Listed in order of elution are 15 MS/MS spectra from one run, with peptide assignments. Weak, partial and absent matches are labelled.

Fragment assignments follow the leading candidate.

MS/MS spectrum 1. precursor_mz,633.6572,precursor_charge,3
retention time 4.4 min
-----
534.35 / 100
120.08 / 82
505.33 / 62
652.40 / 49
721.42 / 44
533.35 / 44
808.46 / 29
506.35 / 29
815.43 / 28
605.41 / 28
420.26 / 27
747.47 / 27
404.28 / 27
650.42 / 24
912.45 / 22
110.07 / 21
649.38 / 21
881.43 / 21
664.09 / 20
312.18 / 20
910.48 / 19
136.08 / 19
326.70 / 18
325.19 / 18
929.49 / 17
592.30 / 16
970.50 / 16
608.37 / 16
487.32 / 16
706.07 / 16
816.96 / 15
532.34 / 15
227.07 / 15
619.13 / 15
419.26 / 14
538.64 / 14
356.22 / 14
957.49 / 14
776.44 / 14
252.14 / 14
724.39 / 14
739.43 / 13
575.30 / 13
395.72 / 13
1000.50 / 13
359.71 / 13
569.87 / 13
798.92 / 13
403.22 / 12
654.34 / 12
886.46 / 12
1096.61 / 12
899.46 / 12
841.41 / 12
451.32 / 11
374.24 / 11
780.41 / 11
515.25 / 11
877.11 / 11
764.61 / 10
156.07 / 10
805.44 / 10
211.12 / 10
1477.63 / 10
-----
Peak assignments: 312.18 [y2], 654.34 [y5], 1000.50 [y9], 404.28 [b1], 505.33 [b2], 652.40 [b3], 739.43 [b4], 899.46 [b5], 970.50 [b6], 841.41 [y7-NH3], 912.45 [y8-NH3], 487.32 [b2-H2O], 721.42 [b4-H2O], 110.07 [imm H], 120.08 [imm F]
Peptide candidates:
* [+304.2071]-VTFSC[+57.0215]AAGFGQR[+0.9840]HR (medium)
* [+304.2071]-VTFSC[+57.0215]AAGFGQ[+0.9840]RHR (very low)
The doubt is over which residue is modified.
Source protein: Dynactin subunit 1 (DCTN1, Q14203)

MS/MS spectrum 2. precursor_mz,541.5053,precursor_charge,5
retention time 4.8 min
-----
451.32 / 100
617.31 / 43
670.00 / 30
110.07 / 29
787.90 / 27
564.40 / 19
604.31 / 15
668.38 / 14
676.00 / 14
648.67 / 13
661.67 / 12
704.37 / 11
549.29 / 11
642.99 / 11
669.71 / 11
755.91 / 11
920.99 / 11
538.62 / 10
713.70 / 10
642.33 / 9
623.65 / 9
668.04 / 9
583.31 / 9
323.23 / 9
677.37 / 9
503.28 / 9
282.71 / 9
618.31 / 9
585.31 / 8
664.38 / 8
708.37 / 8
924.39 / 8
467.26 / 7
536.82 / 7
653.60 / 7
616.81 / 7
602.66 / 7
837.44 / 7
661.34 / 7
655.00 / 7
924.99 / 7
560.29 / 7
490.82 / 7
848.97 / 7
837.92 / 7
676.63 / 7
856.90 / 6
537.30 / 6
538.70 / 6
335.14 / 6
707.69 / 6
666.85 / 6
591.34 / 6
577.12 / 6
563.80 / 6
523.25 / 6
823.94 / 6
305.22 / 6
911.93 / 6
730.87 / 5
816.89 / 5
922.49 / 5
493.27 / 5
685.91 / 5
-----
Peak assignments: 451.32 [y1], 564.40 [y2], 282.71 [y2^2], 685.91 [y11^2], 467.26 [b5^2], 560.29 [b7^2], 617.31 [b8^2], 666.85 [b9^2], 730.87 [b11^2], 787.90 [b12^2], 837.44 [b13^2], 604.31 [b14^3], 642.33 [b16^3], 676.00 [b17^3], 713.70 [b18^3], 110.07 [imm H], 305.22 [whole tag]
Peptide candidates:
* [+304.2071]-IM[+15.9949]RPDDANVAGNVHGGTILK[+304.2071] as its M+1 isotope (fairly high)
* [+304.2071]-IMRP[+15.9949]DDANVAGNVHGGTILK[+304.2071] as its M+1 isotope (very low)
The doubt is over which residue is modified.
Cleavages seen: 12 of 19
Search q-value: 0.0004
Source protein: Cytosolic acyl coenzyme A thioester hydrolase (ACOT7, O00154)

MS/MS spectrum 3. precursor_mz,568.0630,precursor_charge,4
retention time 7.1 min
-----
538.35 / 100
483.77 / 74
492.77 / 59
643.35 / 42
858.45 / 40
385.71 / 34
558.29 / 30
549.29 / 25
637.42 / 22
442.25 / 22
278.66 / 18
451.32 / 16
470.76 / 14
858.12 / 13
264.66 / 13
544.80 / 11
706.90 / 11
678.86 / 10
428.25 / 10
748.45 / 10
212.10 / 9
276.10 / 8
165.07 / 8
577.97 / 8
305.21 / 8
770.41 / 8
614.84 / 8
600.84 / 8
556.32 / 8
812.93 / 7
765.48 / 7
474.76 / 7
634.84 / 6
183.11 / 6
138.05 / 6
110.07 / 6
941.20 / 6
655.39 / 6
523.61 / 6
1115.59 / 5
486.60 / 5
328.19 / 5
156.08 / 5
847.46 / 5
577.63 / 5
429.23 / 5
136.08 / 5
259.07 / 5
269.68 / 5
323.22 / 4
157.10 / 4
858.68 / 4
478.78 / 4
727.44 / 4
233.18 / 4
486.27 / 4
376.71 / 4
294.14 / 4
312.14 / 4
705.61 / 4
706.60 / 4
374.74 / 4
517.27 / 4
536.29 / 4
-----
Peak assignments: 451.32 [y1], 538.35 [y2], 269.68 [y2^2], 637.42 [y3], 765.48 [y4], 556.32 [b3], 278.66 [b3^2], 655.39 [b4], 328.19 [b4^2], 770.41 [b5], 385.71 [b5^2], 442.25 [b6^2], 492.77 [b7^2], 1115.59 [b8], 558.29 [b8^2], 614.84 [b9^2], 643.35 [b10^2], 678.86 [b11^2], 748.45 [y4-NH3], 376.71 [b5-H2O^2], 483.77 [b7-H2O^2], 549.29 [b8-H2O^2], 276.10 [internal-M[+15.9949]Q], 429.23 [internal-VDLT], 110.07 [imm H], 305.21 [whole tag]
Peptide candidates:
* [+304.2071]-GGHVDLTMLGAM[+15.9949]QVSK[+304.2071] as its M+1 isotope (high)
Cleavages seen: 13 of 15
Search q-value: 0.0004
Source protein: Succinyl-CoA:3-ketoacid coenzyme A transferase 1, mitochondrial (OXCT1, P55809)

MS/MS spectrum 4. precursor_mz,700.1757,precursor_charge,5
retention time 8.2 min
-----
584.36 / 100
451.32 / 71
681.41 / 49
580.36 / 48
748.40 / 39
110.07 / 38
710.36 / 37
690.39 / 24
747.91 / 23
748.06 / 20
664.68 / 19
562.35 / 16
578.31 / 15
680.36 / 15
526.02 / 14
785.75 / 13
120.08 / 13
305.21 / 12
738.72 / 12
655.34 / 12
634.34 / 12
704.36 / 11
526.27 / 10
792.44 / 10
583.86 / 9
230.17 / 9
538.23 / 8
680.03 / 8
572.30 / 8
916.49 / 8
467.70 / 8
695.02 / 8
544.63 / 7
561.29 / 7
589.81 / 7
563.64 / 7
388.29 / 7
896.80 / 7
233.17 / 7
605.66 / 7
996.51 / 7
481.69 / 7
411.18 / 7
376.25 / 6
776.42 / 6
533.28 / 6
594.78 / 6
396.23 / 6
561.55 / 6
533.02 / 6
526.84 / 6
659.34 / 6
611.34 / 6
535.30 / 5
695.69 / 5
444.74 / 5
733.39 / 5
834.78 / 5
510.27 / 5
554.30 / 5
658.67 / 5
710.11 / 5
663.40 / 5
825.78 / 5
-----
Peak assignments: 451.32 [y1], 580.36 [y2], 681.41 [y3], 376.25 [b1], 526.84 [b4^2], 584.36 [b5^2], 690.39 [b7^2], 747.91 [b8^2], 544.63 [b9^3], 578.31 [b10^3], 916.49 [b11^2], 996.51 [b12^2], 664.68 [b12^3], 710.36 [b13^3], 748.06 [b14^3], 785.75 [b15^3], 834.78 [b16^3], 562.35 [y2-H2O], 663.40 [y3-H2O], 792.44 [y4-NH3], 396.23 [y4-H2O^2], 411.18 [internal-C[+57.0215]HL], 110.07 [imm H], 120.08 [imm F], 305.21 [whole tag], 748.40 [b14^3+i]
Peptide candidates:
* [+304.2071]-AIMK[+304.2071]DPDDHTVC[+57.0215]HLLFANQTEK[+304.2071] as its M+1 isotope (high)
Cleavages seen: 16 of 21
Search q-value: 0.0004
Source protein: NADH-cytochrome b5 reductase 3 (CYB5R3, P00387)

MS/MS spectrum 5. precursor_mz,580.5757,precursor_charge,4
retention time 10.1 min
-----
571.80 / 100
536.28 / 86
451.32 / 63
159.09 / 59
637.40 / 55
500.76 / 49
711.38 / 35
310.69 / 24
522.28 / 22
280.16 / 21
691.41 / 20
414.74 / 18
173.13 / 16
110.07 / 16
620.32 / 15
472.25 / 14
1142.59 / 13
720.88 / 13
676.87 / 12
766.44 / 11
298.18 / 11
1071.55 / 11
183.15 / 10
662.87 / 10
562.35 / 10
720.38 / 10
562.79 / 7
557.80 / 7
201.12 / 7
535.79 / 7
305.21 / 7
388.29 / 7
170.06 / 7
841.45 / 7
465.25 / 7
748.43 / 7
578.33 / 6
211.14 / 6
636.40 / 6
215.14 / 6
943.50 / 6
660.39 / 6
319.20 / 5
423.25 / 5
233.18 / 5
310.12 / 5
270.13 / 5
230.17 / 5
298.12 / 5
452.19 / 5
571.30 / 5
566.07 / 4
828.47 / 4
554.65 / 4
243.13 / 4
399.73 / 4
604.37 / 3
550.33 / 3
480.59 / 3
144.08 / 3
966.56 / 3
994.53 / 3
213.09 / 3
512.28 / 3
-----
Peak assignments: 451.32 [y1], 637.40 [y2], 319.20 [y2^2], 766.44 [y3], 966.56 [y5], 465.25 [b1], 578.33 [b2], 691.41 [b3], 828.47 [b4], 414.74 [b4^2], 943.50 [b5], 472.25 [b5^2], 500.76 [b6^2], 1071.55 [b7], 536.28 [b7^2], 1142.59 [b8], 571.80 [b8^2], 620.32 [b9^2], 676.87 [b10^2], 720.38 [b11^2], 841.45 [b13^2], 310.69 [y2-NH3^2], 748.43 [y3-H2O], 562.79 [b8-H2O^2], 711.38 [b11-H2O^2], 550.33 [a2], 173.13 [internal-IS-CO], 183.15 [internal-PI-CO], 201.12 [internal-IS], 211.14 [internal-PI], 215.14 [internal-LE-CO], 243.13 [internal-LE], 280.16 [internal-PIS-H2O], 298.18 [internal-PIS], 110.07 [imm H], 159.09 [imm W], 305.21 [whole tag], 720.88 [b11^2+i]
Peptide candidates:
* [+304.2071]-C[+57.0215]LIHDGAAPISLEWK[+304.2071] as its M+1 isotope (high)
Cleavages seen: 14 of 14
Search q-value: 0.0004
Source protein: Basement membrane-specific heparan sulfate proteoglycan core protein (HSPG2, P98160)

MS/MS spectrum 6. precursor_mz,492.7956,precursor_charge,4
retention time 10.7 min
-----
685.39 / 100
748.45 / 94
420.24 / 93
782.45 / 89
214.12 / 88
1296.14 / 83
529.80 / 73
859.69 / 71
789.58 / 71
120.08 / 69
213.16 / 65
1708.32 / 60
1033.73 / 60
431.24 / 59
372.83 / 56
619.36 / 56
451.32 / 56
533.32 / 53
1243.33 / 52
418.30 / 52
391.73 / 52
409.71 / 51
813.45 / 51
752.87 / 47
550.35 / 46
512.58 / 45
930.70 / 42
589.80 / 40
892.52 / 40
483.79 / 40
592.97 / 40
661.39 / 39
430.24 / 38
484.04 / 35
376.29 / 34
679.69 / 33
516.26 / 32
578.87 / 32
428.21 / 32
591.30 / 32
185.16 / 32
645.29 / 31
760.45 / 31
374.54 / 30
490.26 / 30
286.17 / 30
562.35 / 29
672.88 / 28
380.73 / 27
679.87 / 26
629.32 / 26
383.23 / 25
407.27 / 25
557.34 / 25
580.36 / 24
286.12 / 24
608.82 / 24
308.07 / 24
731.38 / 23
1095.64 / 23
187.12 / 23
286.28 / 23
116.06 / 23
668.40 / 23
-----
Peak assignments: 685.39 [y6], 782.45 [y7], 391.73 [y7^2], 420.24 [b1], 533.32 [b2], 661.39 [b3], 760.45 [b4], 286.17 [y5-NH3^2]
Peptide candidates:
* [+304.2071]-DIQVIVNVPPTIQAR as its M+1 isotope (fairly high)
Cleavages seen: 6 of 14
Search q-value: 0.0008
Source protein: Neural cell adhesion molecule 1 (NCAM1, P13591)

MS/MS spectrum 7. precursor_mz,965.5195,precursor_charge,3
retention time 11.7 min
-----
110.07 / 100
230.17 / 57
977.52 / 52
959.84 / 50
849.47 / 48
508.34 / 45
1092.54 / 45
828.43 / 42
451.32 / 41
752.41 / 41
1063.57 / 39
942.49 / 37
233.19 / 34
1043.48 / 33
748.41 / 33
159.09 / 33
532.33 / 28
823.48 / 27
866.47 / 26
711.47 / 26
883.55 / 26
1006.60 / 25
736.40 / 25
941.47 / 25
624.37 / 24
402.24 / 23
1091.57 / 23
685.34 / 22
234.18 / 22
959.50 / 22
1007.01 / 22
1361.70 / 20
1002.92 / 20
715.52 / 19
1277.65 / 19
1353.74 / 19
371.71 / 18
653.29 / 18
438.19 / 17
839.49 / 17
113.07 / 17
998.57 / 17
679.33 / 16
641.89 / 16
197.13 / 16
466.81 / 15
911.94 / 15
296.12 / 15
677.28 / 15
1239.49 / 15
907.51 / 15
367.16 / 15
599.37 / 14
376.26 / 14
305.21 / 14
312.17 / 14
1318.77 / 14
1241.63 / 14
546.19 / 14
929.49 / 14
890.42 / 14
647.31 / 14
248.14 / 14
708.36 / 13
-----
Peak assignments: 451.32 [y1], 711.47 [y3], 532.33 [b2], 748.41 [b4], 849.47 [b5], 977.52 [b6], 1091.57 [b7], 1277.65 [b8], 828.43 [b11^2], 1063.57 [a7], 959.50 [p-NH3^3], 438.19 [internal-NWH], 110.07 [imm H], 159.09 [imm W], 305.21 [whole tag], 959.84 [p-NH3^3+i]
Peptide candidates:
* [+304.2071]-INESTQNWHQLENIGNFIK[+304.2071] as its M+1 isotope (high)
Cleavages seen: 9 of 18
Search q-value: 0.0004
Source protein: Calponin-1 (CNN1, P51911)

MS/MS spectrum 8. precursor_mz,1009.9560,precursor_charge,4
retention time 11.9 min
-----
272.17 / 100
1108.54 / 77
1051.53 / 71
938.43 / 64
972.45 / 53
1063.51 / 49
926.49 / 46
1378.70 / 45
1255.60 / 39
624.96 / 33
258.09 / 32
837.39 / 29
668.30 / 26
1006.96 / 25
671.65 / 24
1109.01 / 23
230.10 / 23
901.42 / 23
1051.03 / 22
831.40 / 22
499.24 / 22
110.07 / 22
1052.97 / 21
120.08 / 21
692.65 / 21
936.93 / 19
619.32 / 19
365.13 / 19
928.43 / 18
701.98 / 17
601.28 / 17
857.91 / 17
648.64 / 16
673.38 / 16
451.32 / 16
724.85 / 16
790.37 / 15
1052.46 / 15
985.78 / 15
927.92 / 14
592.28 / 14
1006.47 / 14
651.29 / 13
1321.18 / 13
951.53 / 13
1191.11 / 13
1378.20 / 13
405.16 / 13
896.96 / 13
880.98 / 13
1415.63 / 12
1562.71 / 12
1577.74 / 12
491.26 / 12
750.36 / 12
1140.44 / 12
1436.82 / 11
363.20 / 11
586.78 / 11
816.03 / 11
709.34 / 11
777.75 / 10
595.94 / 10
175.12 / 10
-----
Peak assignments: 175.12 [y1], 363.20 [y3], 491.26 [y4], 651.29 [y5], 750.36 [y6], 837.39 [y7], 938.43 [y8], 1051.53 [y9], 1108.54 [y10], 1255.60 [y11], 1415.63 [y12], 1562.71 [y13], 619.32 [b3], 831.40 [b5], 586.78 [b8^2], 668.30 [b9^2], 724.85 [b10^2], 1577.74 [b11], 857.91 [b12^2], 901.42 [b13^2], 601.28 [b13^3], 936.93 [b14^2], 624.96 [b14^3], 972.45 [b15^2], 648.64 [b15^3], 1052.46 [b16^2], 701.98 [b16^3], 1109.01 [b17^2], 927.92 [b14-H2O^2], 230.10 [internal-PC[+57.0215]-CO], 258.09 [internal-PC[+57.0215]], 365.13 [internal-C[+57.0215]FG], 405.16 [internal-PC[+57.0215]F], 110.07 [imm H], 120.08 [imm F], 928.43 [b14-H2O^2+i], 1052.97 [b16^2+i]
Peptide candidates:
* [+304.2071]-GPC[+57.0215]PDGHFYLEHSAAC[+57.0215]LPC[+57.0215]FC[+57.0215]FGITSVC[+57.0215]QSTR as its M+1 isotope (high)
Cleavages seen: 24 of 31
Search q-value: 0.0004
Source protein: Basement membrane-specific heparan sulfate proteoglycan core protein (HSPG2, P98160)

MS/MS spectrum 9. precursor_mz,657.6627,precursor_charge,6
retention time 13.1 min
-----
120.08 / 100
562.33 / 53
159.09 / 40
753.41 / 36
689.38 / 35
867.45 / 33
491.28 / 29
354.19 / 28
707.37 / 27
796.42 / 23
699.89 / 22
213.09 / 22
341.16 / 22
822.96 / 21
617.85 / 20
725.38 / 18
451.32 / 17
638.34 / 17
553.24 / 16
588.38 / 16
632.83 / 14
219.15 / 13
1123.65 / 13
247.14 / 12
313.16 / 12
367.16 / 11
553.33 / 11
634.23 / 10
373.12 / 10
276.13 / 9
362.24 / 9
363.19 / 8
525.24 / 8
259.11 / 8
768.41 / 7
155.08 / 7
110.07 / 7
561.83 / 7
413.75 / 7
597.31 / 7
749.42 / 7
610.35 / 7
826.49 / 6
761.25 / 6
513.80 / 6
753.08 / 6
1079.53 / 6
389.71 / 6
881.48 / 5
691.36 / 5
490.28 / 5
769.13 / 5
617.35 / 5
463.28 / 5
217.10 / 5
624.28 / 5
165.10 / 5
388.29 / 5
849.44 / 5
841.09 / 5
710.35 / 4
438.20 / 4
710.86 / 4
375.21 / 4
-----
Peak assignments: 451.32 [y1], 588.38 [y2], 826.49 [y4], 413.75 [y4^2], 513.80 [y6^2], 1123.65 [y7], 562.33 [y7^2], 699.89 [y9^2], 749.42 [y10^2], 822.96 [y11^2], 841.09 [y19^3], 362.24 [b1], 491.28 [b2], 638.34 [b3], 725.38 [b4], 796.42 [b5], 867.45 [b6], 1079.53 [b8], 553.33 [y7-H2O^2], 617.35 [y8-H2O^2], 617.85 [y8-NH3^2], 707.37 [b4-H2O], 849.44 [b6-H2O], 463.28 [a2], 610.35 [a3], 155.08 [internal-PG], 213.09 [internal-PD], 219.15 [internal-VF-CO], 247.14 [internal-VF], 259.11 [internal-NSG], 276.13 [internal-FQ], 341.16 [internal-PGW], 367.16 [internal-PDPG], 373.12 [internal-PDC[+57.0215]], 553.24 [internal-PDPGW], 634.23 [internal-PDC[+57.0215]FN], 110.07 [imm H], 120.08 [imm F], 159.09 [imm W]
Peptide candidates:
* [+304.2071]-GEFSAAPDPGWPDC[+57.0215]FNSGVFVFQPSLHTHK[+304.2071] as its M+1 isotope (high)
Cleavages seen: 16 of 29
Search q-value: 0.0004
Source protein: Glycogenin-2 (GYG2, O15488)

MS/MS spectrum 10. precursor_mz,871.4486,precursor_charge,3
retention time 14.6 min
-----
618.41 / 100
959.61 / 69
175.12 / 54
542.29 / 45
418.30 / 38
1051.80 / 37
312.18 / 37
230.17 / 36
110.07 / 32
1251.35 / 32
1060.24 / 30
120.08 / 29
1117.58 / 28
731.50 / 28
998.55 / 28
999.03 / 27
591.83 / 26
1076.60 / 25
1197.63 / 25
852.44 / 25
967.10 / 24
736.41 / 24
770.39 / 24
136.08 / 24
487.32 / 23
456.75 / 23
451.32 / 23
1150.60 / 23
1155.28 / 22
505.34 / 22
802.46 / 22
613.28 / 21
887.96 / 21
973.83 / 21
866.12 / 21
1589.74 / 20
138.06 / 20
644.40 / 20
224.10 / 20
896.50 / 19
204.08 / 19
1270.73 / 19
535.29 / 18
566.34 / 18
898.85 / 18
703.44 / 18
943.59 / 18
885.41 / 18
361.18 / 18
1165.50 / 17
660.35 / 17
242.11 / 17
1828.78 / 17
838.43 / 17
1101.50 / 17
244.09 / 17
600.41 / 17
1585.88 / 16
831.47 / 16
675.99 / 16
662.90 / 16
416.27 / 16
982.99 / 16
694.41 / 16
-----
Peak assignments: 175.12 [y1], 312.18 [y2], 1165.50 [y9], 418.30 [b1], 505.34 [b2], 618.41 [b3], 731.50 [b4], 959.61 [b6], 770.39 [y6-CH4SO], 1101.50 [y9-CH4SO], 487.32 [b2-H2O], 600.41 [b3-H2O], 224.10 [internal-PGS-H2O], 242.11 [internal-PGS], 110.07 [imm H], 120.08 [imm F]
Peptide candidates:
* [+304.2071]-ISLLLDPGSFVESDM[+15.9949]FVEHR as its M+1 isotope (medium)

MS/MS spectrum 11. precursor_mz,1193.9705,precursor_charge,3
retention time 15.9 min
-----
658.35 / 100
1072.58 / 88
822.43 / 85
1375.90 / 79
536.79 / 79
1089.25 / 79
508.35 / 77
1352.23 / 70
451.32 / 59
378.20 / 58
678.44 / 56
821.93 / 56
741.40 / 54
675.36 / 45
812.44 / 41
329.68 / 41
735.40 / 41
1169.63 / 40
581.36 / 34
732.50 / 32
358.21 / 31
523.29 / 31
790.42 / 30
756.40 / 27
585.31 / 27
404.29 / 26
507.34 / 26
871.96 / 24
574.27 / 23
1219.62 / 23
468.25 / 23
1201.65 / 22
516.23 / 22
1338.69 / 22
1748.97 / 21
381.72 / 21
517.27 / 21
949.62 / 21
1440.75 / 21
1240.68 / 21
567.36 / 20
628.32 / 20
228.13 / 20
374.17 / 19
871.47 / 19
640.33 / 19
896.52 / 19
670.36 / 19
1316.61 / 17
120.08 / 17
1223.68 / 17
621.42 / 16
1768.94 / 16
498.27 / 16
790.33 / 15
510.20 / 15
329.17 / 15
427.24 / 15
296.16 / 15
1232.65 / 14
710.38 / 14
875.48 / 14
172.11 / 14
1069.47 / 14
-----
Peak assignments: 451.32 [y1], 508.35 [y2], 621.42 [y3], 678.44 [y4], 1223.68 [y9], 1338.69 [y10], 658.35 [b3], 329.68 [b3^2], 378.20 [b4^2], 812.44 [b5], 1072.58 [b7], 536.79 [b7^2], 1169.63 [b8], 585.31 [b8^2], 821.93 [b13^2], 871.47 [b14^2], 875.48 [y14-NH3^2], 640.33 [b3-H2O], 675.36 [b10-H2O^2], 228.13 [internal-GAV], 358.21 [internal-LFP], 120.08 [imm F]
Peptide candidates:
* [+304.2071]-ESHPGLFPPTFGAVAPFLADLDTTDGLGK[+304.2071] as its M+1 isotope (fairly high)
Cleavages seen: 13 of 28
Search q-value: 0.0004
Source protein: Nidogen-1 (NID1, P14543)

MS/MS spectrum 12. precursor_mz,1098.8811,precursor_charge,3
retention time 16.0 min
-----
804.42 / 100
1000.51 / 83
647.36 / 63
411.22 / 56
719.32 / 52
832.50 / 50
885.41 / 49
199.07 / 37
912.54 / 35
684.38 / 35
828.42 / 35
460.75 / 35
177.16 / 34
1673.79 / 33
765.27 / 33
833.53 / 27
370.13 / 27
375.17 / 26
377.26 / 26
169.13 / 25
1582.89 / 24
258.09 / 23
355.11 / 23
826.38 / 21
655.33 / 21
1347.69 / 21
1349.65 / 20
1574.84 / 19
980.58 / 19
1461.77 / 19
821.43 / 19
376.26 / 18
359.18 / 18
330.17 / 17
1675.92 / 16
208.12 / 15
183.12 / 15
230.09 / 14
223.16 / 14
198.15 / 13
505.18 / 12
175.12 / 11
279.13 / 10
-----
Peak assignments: 175.12 [y1], 719.32 [y5], 1000.51 [y8], 1347.69 [y11], 376.26 [b1], 821.43 [b5]
Peptide candidates:
* [+304.2071]-ATENTVNPC[+57.0215]PDDTLISFLPLAHMFER as its M+2 isotope (low)

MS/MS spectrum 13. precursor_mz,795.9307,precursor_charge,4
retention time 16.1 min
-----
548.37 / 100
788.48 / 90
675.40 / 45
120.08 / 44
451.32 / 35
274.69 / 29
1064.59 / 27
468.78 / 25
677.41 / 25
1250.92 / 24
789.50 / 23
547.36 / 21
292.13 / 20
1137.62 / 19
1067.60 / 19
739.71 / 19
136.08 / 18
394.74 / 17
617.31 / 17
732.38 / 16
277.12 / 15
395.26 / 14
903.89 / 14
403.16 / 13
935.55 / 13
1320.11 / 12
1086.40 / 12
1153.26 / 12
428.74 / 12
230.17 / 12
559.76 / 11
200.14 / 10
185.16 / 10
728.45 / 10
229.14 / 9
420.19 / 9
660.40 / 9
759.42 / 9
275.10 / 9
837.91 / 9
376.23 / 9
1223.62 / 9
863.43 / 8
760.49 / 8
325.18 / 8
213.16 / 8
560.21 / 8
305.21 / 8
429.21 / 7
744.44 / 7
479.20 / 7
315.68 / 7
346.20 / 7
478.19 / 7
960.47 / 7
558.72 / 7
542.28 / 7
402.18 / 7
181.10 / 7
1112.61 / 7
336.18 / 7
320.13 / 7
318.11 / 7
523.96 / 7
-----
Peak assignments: 451.32 [y1], 548.37 [y2], 274.69 [y2^2], 677.41 [y3], 675.40 [b3], 788.48 [b4], 935.55 [b5], 1064.59 [b6], 185.16 [internal-VL-CO], 213.16 [internal-VL], 277.12 [internal-FE], 292.13 [internal-QY], 318.11 [internal-MAD], 420.19 [internal-QYQ], 478.19 [internal-ADQY], 479.20 [internal-FEMA], 120.08 [imm F], 136.08 [imm Y], 305.21 [whole tag]
Peptide candidates:
* [+304.2071]-LEQLFEMADQYQYQVVLVEPK[+304.2071] as its M+2 isotope (fairly high)
Cleavages seen: 7 of 20
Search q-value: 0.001
Source protein: 2',3'-cyclic-nucleotide 3'-phosphodiesterase (CNP, P09543)

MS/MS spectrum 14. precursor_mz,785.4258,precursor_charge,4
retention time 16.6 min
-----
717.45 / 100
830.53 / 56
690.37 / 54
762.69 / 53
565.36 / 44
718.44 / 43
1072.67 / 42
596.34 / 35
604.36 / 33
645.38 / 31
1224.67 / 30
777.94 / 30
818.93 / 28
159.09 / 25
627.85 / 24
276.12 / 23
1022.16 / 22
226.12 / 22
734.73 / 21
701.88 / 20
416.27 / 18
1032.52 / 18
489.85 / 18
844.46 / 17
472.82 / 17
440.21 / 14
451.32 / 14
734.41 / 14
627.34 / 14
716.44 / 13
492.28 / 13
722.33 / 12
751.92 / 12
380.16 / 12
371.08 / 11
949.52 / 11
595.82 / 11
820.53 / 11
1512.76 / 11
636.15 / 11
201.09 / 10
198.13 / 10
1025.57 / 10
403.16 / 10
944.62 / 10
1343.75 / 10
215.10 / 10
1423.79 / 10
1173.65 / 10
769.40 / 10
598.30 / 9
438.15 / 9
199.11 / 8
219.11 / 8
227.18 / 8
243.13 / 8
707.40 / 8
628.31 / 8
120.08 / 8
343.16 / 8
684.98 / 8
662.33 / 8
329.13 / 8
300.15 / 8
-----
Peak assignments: 451.32 [y1], 565.36 [y2], 595.82 [y7^2], 844.46 [y12^2], 604.36 [b3], 717.45 [b4], 830.53 [b5], 1072.67 [b7], 734.41 [y3-NH3], 300.15 [internal-EGL], 343.16 [internal-QVD], 403.16 [internal-LEC[+57.0215]], 440.21 [internal-PQVD], 120.08 [imm F], 159.09 [imm W]
Peptide candidates:
* [+304.2071]-GEILLLEC[+57.0215]FAEGLPTPQVDWNK[+304.2071] as its M+1 isotope (fairly high)
Cleavages seen: 8 of 21
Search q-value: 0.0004
Source protein: Neural cell adhesion molecule L1-like protein (CHL1, O00533)

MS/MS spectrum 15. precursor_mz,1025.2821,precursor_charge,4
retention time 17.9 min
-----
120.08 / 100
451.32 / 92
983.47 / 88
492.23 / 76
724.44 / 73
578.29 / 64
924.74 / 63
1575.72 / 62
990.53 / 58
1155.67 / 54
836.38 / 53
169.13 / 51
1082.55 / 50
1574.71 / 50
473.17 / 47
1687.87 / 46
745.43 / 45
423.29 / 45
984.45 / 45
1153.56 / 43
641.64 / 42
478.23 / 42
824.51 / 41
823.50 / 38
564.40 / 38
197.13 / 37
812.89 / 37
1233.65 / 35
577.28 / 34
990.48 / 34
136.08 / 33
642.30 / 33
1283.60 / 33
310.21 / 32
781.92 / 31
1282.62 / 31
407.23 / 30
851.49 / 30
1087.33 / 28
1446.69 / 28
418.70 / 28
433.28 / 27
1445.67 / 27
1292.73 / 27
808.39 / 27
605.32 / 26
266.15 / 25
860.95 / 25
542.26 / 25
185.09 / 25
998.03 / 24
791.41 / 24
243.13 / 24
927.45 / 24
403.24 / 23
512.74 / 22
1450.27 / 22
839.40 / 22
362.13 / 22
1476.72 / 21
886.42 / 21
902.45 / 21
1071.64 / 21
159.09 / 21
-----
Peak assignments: 451.32 [y1], 564.40 [y2], 724.44 [y3], 823.50 [y4], 433.28 [b1], 836.38 [b4], 983.47 [b5], 1082.55 [b6], 1153.56 [b7], 1282.62 [b8], 1445.67 [b9], 1574.71 [b10], 808.39 [a4], 310.21 [internal-PVL], 423.29 [internal-PVLI], 120.08 [imm F], 136.08 [imm Y], 824.51 [y4+i], 1575.72 [b10+i]
Peptide candidates:
* [+304.2071]-QC[+57.0215]DQFVAEYEPVLIEILVEVM[+15.9949]DPSFVC[+57.0215]LK[+304.2071] as its M+3 isotope (medium)
* [+304.2071]-QC[+57.0215]DQFVAEYEP[+15.9949]VLIEILVEVMDPSFVC[+57.0215]LK[+304.2071] as its M+3 isotope (very low)
* [+304.2071]-QC[+57.0215]DQFVAEYEPVLIEILVEVMDP[+15.9949]SFVC[+57.0215]LK[+304.2071] as its M+3 isotope (very low)
The doubt is over which residue is modified.
Source protein: Prosaposin (PSAP, P07602)

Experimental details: The sample material stems from Homo sapiens. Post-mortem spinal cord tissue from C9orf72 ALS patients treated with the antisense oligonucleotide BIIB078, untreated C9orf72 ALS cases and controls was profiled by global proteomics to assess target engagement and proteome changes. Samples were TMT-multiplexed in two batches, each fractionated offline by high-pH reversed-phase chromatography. Conditions of this sample: run type: fraction series; material: spinal cord tissue; extract: high-pH reversed-phase peptide fraction; fraction: 06. The enzyme used for digestion was trypsin. MS instrument: Orbitrap Astral | fragmentation: HCD.